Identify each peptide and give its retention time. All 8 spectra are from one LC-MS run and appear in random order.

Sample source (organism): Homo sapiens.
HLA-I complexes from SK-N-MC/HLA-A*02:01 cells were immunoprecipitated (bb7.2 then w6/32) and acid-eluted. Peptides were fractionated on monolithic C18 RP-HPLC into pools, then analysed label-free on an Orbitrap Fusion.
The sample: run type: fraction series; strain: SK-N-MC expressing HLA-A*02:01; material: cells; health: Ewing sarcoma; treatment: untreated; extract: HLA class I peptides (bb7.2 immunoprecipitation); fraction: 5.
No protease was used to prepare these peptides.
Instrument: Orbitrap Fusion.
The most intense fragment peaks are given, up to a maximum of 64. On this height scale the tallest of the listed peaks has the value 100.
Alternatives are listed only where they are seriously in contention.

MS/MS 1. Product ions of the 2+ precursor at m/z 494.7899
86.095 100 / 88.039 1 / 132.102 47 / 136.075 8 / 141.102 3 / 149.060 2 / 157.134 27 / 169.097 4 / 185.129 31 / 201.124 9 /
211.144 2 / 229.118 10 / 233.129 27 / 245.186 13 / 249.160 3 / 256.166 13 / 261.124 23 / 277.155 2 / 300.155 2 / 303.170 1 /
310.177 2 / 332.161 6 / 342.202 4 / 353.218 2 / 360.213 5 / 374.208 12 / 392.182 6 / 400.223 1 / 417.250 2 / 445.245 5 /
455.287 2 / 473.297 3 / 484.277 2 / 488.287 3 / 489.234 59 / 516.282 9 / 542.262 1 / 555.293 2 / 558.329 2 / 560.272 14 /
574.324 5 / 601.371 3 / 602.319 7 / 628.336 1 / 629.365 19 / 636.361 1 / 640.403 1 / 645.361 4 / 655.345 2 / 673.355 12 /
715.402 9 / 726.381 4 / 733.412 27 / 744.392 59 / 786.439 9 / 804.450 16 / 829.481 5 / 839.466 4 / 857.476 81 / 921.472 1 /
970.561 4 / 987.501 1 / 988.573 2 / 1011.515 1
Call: ALAPYLDLL [99%]
Fragment matches: imm(L/I) at 86.10, imm(D) at 88.04, y1 at 132.10, imm(Y) at 136.08, int AP-CO at 141.10, a2 at 157.13, int AP at 169.10, b2 at 185.13, int LD-CO at 201.12, int LD at 229.12, int PY-CO at 233.13, y2 at 245.19, int YL-CO at 249.16, b3 at 256.17, int PY at 261.12, int YL at 277.16, int APY at 332.16, y3-H2O at 342.20, b4 at 353.22, y3 at 360.21, int PYL at 374.21, int YLD at 392.18, int LAPY at 445.25, y4-H2O at 455.29, y4 at 473.30, a5 at 488.29, int PYLD at 489.23, b5 at 516.28, a6 at 601.37, int PYLDL at 602.32, b6 at 629.37, y5 at 636.36, y6-H2O at 715.40, b7-H2O at 726.38, y6 at 733.41, b7 at 744.39, y7-H2O at 786.44, y7 at 804.45, a8 at 829.48, b8-H2O at 839.47, b8 at 857.48, precursor at 988.57
Retention time: 110.6 min

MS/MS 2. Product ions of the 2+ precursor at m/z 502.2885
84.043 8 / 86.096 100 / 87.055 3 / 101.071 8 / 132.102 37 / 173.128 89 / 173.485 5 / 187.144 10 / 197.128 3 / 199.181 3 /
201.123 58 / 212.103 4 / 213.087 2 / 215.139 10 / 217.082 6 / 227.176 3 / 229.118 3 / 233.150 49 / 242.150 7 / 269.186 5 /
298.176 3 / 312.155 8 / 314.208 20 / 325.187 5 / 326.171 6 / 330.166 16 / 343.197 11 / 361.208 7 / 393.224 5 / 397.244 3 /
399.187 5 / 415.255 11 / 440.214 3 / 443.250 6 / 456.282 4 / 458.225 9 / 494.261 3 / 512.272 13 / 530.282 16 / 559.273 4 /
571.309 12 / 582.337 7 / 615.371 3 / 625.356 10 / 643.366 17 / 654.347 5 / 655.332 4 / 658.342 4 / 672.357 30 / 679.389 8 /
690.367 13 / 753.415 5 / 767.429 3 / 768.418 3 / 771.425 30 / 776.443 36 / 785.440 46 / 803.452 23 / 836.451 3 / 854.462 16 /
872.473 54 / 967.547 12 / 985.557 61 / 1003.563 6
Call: SLITDLQTI [99%]
Fragment matches: imm(L/I) at 86.10, imm(Q) at 101.07, y1 at 132.10, a2 at 173.13, int LI-CO at 199.18, b2 at 201.12, y2-H2O at 215.14, int TD at 217.08, int LI at 227.18, int DL at 229.12, y2 at 233.15, int LQ at 242.15, int ITD-H2O at 312.16, b3 at 314.21, int ITD at 330.17, y3-H2O at 343.20, y3 at 361.21, b4-H2O at 397.24, b4 at 415.26, int LITD at 443.25, y4-H2O at 456.28, int TDLQ at 458.23, b5-H2O at 512.27, b5 at 530.28, y5-H2O at 571.31, a6 at 615.37, b6-H2O at 625.36, b6 at 643.37, y6-H2O at 672.36, y6 at 690.37, b7-H2O at 753.42, b7 at 771.43, y7-H2O at 785.44, y7 at 803.45, b8-H2O at 854.46, b8 at 872.47, precursor at 1003.56
Retention time: 97.8 min

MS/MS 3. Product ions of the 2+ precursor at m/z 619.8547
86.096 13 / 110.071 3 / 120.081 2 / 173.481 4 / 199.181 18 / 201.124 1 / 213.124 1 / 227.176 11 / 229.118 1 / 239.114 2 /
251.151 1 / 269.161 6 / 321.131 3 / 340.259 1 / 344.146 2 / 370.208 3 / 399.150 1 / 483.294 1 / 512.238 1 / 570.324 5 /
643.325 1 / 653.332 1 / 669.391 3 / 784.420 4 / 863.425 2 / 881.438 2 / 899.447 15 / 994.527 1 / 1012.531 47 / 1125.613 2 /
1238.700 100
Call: LILDDVSLTHL [99%]
Fragment matches: imm(L/I) at 86.10, imm(H) at 110.07, a2 at 199.18, int SL at 201.12, b2 at 227.18, int LD at 229.12, int TH at 239.11, y2-H2O at 251.15, y2 at 269.16, b3 at 340.26, int LDD at 344.15, y3 at 370.21, y4 at 483.29, y7 at 784.42, y8-H2O at 881.44, y8 at 899.45, y9-H2O at 994.53, y9 at 1012.53, y10 at 1125.61, precursor at 1238.70
Retention time: 91.1 min

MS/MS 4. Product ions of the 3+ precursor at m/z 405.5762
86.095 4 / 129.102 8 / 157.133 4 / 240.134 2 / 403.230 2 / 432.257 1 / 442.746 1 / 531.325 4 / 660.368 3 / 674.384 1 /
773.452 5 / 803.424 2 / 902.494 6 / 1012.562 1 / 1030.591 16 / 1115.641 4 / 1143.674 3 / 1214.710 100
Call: ALKELEKERV [99%]
Fragment matches: imm(L/I) at 86.10, a2 at 157.13, y3 at 403.23, y7-H2O++ at 442.75, y4 at 531.33, y5 at 660.37, y6 at 773.45, y7 at 902.49, y8 at 1030.59, y9 at 1143.67, precursor at 1214.71
Retention time: 31.4 min

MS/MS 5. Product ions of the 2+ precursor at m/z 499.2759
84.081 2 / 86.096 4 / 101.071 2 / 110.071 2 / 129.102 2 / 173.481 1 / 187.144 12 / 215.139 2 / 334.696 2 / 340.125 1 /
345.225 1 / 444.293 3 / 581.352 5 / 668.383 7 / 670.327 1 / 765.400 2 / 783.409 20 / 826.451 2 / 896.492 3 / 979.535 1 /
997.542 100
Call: TLDSHVRGI [99%]
Fragment matches: imm(L/I) at 86.10, imm(H) at 110.07, a2 at 187.14, b2 at 215.14, y6++ at 334.70, int DSH at 340.13, y3 at 345.23, y4 at 444.29, y5 at 581.35, y6 at 668.38, y7-H2O at 765.40, y7 at 783.41, y8 at 896.49, precursor at 997.54
Retention time: 34.4 min

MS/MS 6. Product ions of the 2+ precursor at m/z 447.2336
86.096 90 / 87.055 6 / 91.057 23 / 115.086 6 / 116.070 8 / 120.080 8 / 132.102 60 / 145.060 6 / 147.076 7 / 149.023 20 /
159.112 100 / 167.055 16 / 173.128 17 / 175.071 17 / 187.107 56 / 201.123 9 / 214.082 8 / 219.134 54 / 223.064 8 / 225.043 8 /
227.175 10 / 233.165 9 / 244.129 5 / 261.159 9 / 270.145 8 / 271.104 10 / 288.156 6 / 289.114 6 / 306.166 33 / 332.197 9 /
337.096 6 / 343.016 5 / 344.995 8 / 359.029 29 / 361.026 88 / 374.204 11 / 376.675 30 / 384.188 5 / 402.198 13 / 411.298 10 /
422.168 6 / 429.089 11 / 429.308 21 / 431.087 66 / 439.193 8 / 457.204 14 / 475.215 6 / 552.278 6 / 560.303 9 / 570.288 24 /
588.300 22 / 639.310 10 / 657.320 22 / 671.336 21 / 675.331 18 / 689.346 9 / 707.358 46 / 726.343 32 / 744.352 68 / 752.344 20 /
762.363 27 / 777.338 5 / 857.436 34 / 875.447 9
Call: SVGSSGISSI [99%]
Fragment matches: imm(L/I) at 86.10, y1 at 132.10, int GS at 145.06, int SS-CO at 147.08, a2 at 159.11, int SS at 175.07, b2 at 187.11, y2-H2O at 201.12, y2 at 219.13, b3 at 244.13, y3-H2O at 288.16, int GSSG at 289.11, y3 at 306.17, b6-H2O at 457.20, b6 at 475.22, a7 at 560.30, b7-H2O at 570.29, b7 at 588.30, b8-H2O at 657.32, b8 at 675.33, y8-H2O at 689.35, y8 at 707.36, b9-H2O at 744.35, b9 at 762.36
Retention time: 53.9 min

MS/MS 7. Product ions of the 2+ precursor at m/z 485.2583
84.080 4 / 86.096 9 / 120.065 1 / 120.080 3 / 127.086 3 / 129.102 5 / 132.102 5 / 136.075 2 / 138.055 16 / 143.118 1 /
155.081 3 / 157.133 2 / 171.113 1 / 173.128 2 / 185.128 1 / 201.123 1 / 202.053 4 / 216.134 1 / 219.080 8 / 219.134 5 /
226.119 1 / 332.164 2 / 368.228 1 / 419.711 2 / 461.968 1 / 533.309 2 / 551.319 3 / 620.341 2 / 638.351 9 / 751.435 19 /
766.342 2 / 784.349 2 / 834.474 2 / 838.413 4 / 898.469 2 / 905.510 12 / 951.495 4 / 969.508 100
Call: AM[+15.9949]LSKGFSL [99%]
Fragment matches: imm(K-NH3) at 84.08, imm(L/I) at 86.10, imm(F) at 120.08, y1 at 132.10, b2-CH4SO at 155.08, y2-H2O at 201.12, b2 at 219.08, y2 at 219.13, b3 at 332.16, b8++ at 419.71, y5-H2O at 533.31, y5 at 551.32, y6-H2O at 620.34, y6 at 638.35, y7 at 751.44, y8-CH4SO at 834.47, b8 at 838.41, y8 at 898.47, precursor at 969.51
Retention time: 57.0 min

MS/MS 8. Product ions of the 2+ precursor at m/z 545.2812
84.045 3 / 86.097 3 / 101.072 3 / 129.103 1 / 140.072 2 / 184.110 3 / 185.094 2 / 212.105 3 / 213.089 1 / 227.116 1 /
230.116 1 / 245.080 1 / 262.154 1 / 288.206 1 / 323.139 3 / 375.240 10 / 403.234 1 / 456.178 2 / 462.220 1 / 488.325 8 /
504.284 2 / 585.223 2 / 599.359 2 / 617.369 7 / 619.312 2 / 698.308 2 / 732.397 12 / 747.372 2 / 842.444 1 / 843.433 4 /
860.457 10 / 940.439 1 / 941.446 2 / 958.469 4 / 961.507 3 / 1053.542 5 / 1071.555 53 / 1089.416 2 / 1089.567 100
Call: QTQDEISRL [99%]
Fragment matches: imm(E-H2O) at 84.05, imm(L/I) at 86.10, a1 at 101.07, b2-H2O at 212.11, b2-NH3 at 213.09, b2 at 230.12, y2 at 288.21, y3 at 375.24, b4-NH3 at 456.18, y4 at 488.33, b5-NH3 at 585.22, y5-H2O at 599.36, y5 at 617.37, b6-NH3 at 698.31, y6 at 732.40, y7-H2O at 842.44, y7-NH3 at 843.43, y7 at 860.46, b8-NH3 at 941.45, b8 at 958.47, y8 at 961.51, precursor at 1089.57
Retention time: 40.9 min